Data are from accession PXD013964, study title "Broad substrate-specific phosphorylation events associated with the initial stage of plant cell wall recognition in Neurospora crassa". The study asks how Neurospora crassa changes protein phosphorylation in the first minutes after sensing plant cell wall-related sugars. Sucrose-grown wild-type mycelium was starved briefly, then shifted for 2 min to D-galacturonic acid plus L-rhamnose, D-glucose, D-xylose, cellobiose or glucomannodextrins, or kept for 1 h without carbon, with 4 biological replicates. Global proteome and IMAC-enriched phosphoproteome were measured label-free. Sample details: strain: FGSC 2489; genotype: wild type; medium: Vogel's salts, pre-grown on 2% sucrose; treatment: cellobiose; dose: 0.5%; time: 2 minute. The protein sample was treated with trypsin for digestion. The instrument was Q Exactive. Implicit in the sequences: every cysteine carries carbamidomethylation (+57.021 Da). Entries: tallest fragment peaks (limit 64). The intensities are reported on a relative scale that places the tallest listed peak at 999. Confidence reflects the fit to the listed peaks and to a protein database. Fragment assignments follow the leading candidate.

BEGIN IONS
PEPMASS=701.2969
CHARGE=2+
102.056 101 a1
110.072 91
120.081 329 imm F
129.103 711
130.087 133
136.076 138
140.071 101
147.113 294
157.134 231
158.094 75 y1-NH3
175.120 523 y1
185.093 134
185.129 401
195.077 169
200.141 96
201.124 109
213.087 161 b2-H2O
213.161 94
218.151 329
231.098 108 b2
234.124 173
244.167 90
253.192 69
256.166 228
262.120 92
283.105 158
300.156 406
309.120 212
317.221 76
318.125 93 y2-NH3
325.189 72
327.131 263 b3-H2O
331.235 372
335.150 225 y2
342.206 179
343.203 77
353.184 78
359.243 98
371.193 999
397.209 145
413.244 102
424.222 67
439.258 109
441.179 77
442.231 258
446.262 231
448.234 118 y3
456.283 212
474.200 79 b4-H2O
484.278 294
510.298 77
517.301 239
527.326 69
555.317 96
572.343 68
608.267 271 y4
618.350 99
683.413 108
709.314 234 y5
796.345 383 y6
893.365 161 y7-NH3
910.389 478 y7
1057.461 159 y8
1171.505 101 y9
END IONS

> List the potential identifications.
ETNFNSTCICR [0.99]

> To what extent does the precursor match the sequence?
m/z calculated: 701.2979. Resulting error: -1.5 ppm.